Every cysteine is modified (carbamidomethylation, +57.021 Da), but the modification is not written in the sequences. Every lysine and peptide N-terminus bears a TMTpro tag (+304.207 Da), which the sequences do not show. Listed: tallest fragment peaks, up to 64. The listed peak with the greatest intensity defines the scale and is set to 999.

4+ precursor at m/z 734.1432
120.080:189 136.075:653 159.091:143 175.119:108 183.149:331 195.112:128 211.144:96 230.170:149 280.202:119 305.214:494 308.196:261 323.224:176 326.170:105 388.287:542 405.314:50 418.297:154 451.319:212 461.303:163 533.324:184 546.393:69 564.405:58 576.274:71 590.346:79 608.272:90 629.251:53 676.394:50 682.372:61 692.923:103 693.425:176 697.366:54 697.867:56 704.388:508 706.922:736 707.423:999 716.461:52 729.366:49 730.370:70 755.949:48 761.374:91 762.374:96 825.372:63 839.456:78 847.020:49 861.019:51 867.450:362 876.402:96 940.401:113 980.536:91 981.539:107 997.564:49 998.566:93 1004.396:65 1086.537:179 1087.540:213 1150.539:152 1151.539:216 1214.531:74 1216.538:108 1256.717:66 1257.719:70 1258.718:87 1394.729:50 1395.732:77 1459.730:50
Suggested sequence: LDGNYLKPPIPLDLM(ox)M(ox)CFR, firm
Modifications: oxidation on M15 and oxidation on M16
Chemical formula: C120[13C]14H215N27[15N]4O35S3
Mass error: -2.5 ppm
Intensity explained: 57%
Taxon: Homo sapiens
Measured neutral mass: 2932.544 Da
Order not shown by the fragments: P8-I10, P11-L12, D13-M15, M16-F18
Peak identities: 707.423: b7^2 isotope, 706.922: b7^2, 136.075: immonium Y, 704.388: b4, 305.214: tag ion, 867.450: b5, 308.196: internal PPI, 1151.539: y9-CH4SO isotope, 120.080: immonium F, 533.324: b2, 418.297: b1, 1150.539: y9-CH4SO, 940.401: y7-CH4SO, 175.119: y1, 981.539: b6 isotope, 326.170: internal PLD, 980.536: b6, 590.346: b3, 839.456: a5, 1214.531: y9, 1004.396: y7, 825.372: y6-CH4SO, 629.251: y4, 676.394: a4

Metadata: The biological source of the sample is Homo sapiens. Proteolytic enzyme: trypsin. The mass spectrometer used was Orbitrap Exploris 480, with HCD as the fragmentation method.